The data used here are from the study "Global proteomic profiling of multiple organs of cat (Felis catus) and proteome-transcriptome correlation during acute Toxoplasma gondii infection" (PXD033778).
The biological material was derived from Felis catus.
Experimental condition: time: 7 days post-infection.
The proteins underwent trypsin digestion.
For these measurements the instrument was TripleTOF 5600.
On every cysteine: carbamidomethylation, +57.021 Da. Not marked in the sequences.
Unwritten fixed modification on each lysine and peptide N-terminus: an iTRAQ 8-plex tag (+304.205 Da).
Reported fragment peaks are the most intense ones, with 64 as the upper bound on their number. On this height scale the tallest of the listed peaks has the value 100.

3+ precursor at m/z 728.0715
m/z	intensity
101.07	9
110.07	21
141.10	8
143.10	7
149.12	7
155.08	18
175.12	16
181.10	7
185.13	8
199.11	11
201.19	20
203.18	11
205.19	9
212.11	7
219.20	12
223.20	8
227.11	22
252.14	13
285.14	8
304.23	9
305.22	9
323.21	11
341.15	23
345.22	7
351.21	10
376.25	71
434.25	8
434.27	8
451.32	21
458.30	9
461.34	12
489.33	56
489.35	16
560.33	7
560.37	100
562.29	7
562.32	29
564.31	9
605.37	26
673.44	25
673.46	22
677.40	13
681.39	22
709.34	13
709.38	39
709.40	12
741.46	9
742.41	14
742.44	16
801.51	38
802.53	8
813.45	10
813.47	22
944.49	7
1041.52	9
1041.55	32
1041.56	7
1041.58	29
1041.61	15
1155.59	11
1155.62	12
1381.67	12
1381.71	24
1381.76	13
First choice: AIALQPENPMAHFLLGR
Probability: 99%
Modifications: only the fixed ones
Mass error: -5.0 ppm
Share of listed intensity explained: 43%
Backbone bonds with an ion: 13 of 16
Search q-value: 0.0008
Protein match: Regulator of microtubule dynamics protein 3 (RMDN3, A0ABI7XJ25)
Position in protein: 378-394
Taxon: Felis catus
Observed mass: 2181.193 Da
Peak assignments:
imm(H): 110.07
y1: 175.12
internal IA: 185.13
internal HF: 285.14
y3: 345.22
b1: 376.25
y4: 458.30
a2: 461.34
b2: 489.33
b3: 560.37
y5: 605.37
b4: 673.46
y6: 742.44
b5: 801.51
y7: 813.47
y9: 1041.56
y10: 1155.62
y12: 1381.71